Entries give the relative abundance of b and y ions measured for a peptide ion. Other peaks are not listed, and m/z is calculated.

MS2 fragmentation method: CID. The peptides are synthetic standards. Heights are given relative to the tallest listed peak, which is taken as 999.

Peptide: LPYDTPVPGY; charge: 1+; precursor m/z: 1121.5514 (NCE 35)
-----
336.155 (110) (y3)
374.207 (20) (b3)
489.234 (100) (b4)
532.277 (120) (y5)
590.282 (270) (b5)
633.324 (70) (y6)
687.335 (50) (b6)
786.403 (999) (b7)
883.456 (20) (b8)
940.477 (100) (b9)
1008.467 (60) (y9)
-----

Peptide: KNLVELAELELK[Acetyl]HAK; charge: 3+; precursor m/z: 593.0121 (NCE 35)
-----
218.150 (30) (y2)
243.145 (20) (b2)
319.703 (30) (y5^2)
355.209 (70) (y3)
356.229 (20) (b3)
384.734 (30) (b7^2)
440.766 (110) (y7^2)
455.298 (20) (b4)
505.287 (40) (y8^2)
505.798 (20) (b9^2)
525.314 (150) (y4)
540.806 (40) (y9^2)
570.319 (20) (b10^2)
584.340 (40) (b5)
597.348 (10) (y10^2)
638.398 (180) (y5)
661.869 (60) (y11^2)
697.424 (60) (b6)
711.404 (140) (y12^2)
711.914 (20) (b12^2)
767.441 (350) (y6)
768.461 (180) (b7)
780.443 (100) (b13^2)
815.962 (180) (b14^2)
824.967 (999) (y14^2)
880.525 (150) (y7)
897.504 (160) (b8)
1009.568 (50) (y8)
1010.588 (40) (b9)
1080.605 (40) (y9)
1139.631 (50) (b10)
1193.689 (10) (y10)
1252.715 (10) (b11)
-----

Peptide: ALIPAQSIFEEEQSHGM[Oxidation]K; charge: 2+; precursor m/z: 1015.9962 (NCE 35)
-----
351.170 (20) (y3)
488.229 (10) (y4)
575.261 (20) (y5)
681.393 (10) (b7)
703.319 (20) (y6)
783.349 (20) (y13^2)
794.477 (40) (b8)
832.362 (30) (y7)
867.394 (999) (y15^2)
869.426 (20) (b16^2)
923.936 (60) (y16^2)
941.545 (20) (b9)
961.404 (40) (y8)
980.478 (10) (y17^2)
1090.447 (40) (y9)
1199.631 (10) (b11)
1237.515 (90) (y10)
1328.673 (10) (b12)
1350.599 (20) (y11)
1437.631 (50) (y12)
1456.732 (10) (b13)
1680.823 (10) (b15)
1733.780 (60) (y15)
-----

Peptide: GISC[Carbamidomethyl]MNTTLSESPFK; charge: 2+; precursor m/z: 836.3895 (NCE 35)
-----
258.145 (10) (b3)
294.181 (30) (y2)
391.234 (310) (y3)
418.175 (60) (b4)
478.266 (649) (y4)
549.216 (90) (b5)
607.309 (240) (y5)
627.805 (30) (y11^2)
663.259 (80) (b6)
694.341 (999) (y6)
707.821 (300) (y12^2)
751.337 (979) (y13^2)
764.307 (120) (b7)
807.425 (420) (y7)
865.354 (40) (b8)
908.472 (490) (y8)
978.438 (220) (b9)
1009.520 (360) (y9)
1065.470 (90) (b10)
1123.563 (599) (y10)
1194.513 (240) (b11)
1254.604 (320) (y11)
1281.545 (210) (b12)
1414.634 (70) (y12)
1501.666 (90) (y13)
1525.666 (50) (b14)
-----

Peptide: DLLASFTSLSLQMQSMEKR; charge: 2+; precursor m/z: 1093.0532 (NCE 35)
-----
342.202 (50) (b3)
413.239 (30) (b4)
432.257 (40) (y3)
500.271 (40) (b5)
563.297 (81) (y4)
619.305 (20) (y10^2)
647.340 (30) (b6)
650.329 (252) (y5)
675.847 (20) (y11^2)
719.363 (71) (y12^2)
748.388 (81) (b7)
769.887 (91) (y13^2)
778.388 (222) (y6)
835.420 (71) (b8)
843.421 (151) (y14^2)
886.937 (343) (y15^2)
909.428 (464) (y7)
922.456 (313) (y16^2)
948.504 (91) (b9)
978.998 (202) (y17^2)
1005.997 (71) (b18^2)
1035.536 (737) (b10)
1037.487 (676) (y8)
1148.620 (182) (b11)
1150.571 (504) (y9)
1237.603 (999) (y10)
1276.678 (40) (b12)
1350.687 (282) (y11)
1407.719 (40) (b13)
1437.719 (404) (y12)
1535.777 (20) (b14)
1538.766 (353) (y13)
1685.835 (91) (y14)
1772.867 (121) (y15)
1843.904 (40) (y16)
1882.892 (30) (b17)
-----

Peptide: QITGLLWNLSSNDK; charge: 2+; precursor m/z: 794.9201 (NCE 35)
-----
242.150 (40) (b2)
262.140 (40) (y2)
343.198 (27) (b3)
376.183 (67) (y3)
400.219 (27) (b4)
463.215 (149) (y4)
482.230 (13) (y8^2)
513.303 (95) (b5)
538.772 (13) (y9^2)
550.247 (351) (y5)
623.825 (27) (y11^2)
626.387 (162) (b6)
663.331 (122) (y6)
674.349 (81) (y12^2)
730.891 (81) (y13^2)
777.374 (999) (y7)
812.466 (67) (b7)
926.509 (40) (b8)
963.453 (999) (y8)
1039.594 (108) (b9)
1076.537 (554) (y9)
1126.625 (67) (b10)
1189.621 (54) (y10)
1213.658 (13) (b11)
1246.643 (95) (y11)
1327.700 (40) (b12)
1347.690 (283) (y12)
1442.727 (54) (b13)
-----

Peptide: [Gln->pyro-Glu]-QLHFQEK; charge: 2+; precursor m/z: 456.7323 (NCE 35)
-----
147.113 (60) (y1)
225.123 (10) (b2)
276.155 (80) (y2)
344.674 (869) (y5^2)
362.182 (729) (b3)
383.680 (30) (b6^2)
404.214 (170) (y3)
509.251 (200) (b4)
551.282 (999) (y4)
637.309 (180) (b5)
688.341 (60) (y5)
766.352 (280) (b6)
-----

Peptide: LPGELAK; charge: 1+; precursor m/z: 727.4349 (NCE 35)
-----
211.144 (10) (b2)
218.150 (30) (y2)
268.166 (20) (b3)
331.234 (330) (y3)
397.208 (889) (b4)
460.277 (270) (y4)
510.292 (589) (b5)
517.298 (789) (y5)
581.329 (999) (b6)
614.351 (689) (y6)
-----

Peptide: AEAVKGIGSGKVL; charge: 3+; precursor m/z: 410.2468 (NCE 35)
-----
201.087 (110) (b2)
272.124 (20) (b3)
280.674 (10) (y6^2)
416.287 (10) (y4)
429.774 (20) (y9^2)
479.308 (80) (y10^2)
514.827 (999) (y11^2)
549.319 (10) (b12^2)
560.340 (30) (y6)
579.348 (30) (y12^2)
669.393 (10) (b7)
-----

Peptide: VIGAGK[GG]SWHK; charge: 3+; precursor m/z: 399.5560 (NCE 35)
-----
213.160 (80) (b2)
492.754 (999) (y8^2)
549.296 (90) (y9^2)
-----

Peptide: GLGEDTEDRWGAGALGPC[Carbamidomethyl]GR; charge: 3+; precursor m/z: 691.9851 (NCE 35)
-----
245.116 (30) (y4^2)
330.168 (40) (y6^2)
357.177 (30) (b4)
392.171 (10) (y3)
394.198 (20) (y8^2)
429.716 (10) (y9^2)
472.204 (20) (b5)
487.215 (10) (b9^2)
489.224 (470) (y4)
546.245 (999) (y5)
551.267 (20) (y11^2)
573.251 (10) (b6)
580.254 (40) (b10^2)
608.765 (40) (b11^2)
629.317 (70) (y12^2)
644.284 (370) (b12^2)
659.329 (320) (y6)
672.794 (50) (b13^2)
686.831 (20) (y13^2)
708.313 (220) (b14^2)
730.366 (70) (y7)
751.352 (190) (y14^2)
764.855 (979) (b15^2)
787.388 (150) (y8)
793.366 (549) (b16^2)
801.876 (90) (y15^2)
817.321 (20) (b8)
858.425 (30) (y9)
859.389 (190) (y16^2)
915.447 (50) (y10)
921.907 (30) (b18^2)
950.418 (20) (b19^2)
952.421 (300) (y18^2)
973.422 (20) (b9)
1101.526 (10) (y11)
1159.501 (10) (b10)
1287.560 (20) (b12)
1415.619 (20) (b14)
-----

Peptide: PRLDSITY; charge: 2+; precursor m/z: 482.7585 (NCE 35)
-----
182.081 (579) (y1)
254.161 (30) (b2)
283.129 (789) (y2)
341.698 (20) (b6^2)
367.245 (20) (b3)
392.222 (629) (b7^2)
396.213 (10) (y3)
569.304 (60) (b5)
682.388 (999) (b6)
711.356 (70) (y6)
783.436 (959) (b7)
-----

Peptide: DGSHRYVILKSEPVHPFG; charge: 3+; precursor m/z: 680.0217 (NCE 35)
-----
223.108 (20) (y2)
260.088 (10) (b3)
320.160 (170) (y3)
327.174 (10) (y6^2)
358.659 (20) (b6^2)
408.193 (60) (b7^2)
457.219 (20) (y4)
464.735 (80) (b8^2)
499.259 (30) (y9^2)
521.277 (100) (b9^2)
553.248 (20) (b5)
555.801 (20) (y10^2)
556.288 (20) (y5)
585.325 (120) (b10^2)
612.343 (30) (y11^2)
628.841 (70) (b11^2)
653.341 (140) (y6)
661.877 (190) (y12^2)
693.362 (70) (b12^2)
716.311 (20) (b6)
741.889 (10) (b13^2)
743.409 (20) (y13^2)
782.383 (50) (y7)
791.423 (90) (b14^2)
815.379 (70) (b7)
821.459 (10) (y14^2)
859.952 (999) (b15^2)
869.415 (210) (y8)
889.989 (30) (y15^2)
928.464 (110) (b8)
933.505 (10) (y16^2)
997.510 (50) (y9)
1041.548 (130) (b9)
1110.594 (20) (y10)
-----

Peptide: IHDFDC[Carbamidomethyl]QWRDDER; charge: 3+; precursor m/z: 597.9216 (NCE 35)
-----
175.119 (20) (y1)
251.150 (170) (b2)
304.162 (330) (y2)
366.177 (40) (b3)
419.188 (20) (y3)
582.746 (120) (y8^2)
628.273 (60) (b5)
629.775 (20) (b9^2)
640.260 (20) (y9^2)
687.288 (20) (b10^2)
713.794 (160) (y10^2)
744.802 (569) (b11^2)
771.307 (999) (y11^2)
809.323 (20) (b12^2)
839.837 (40) (y12^2)
-----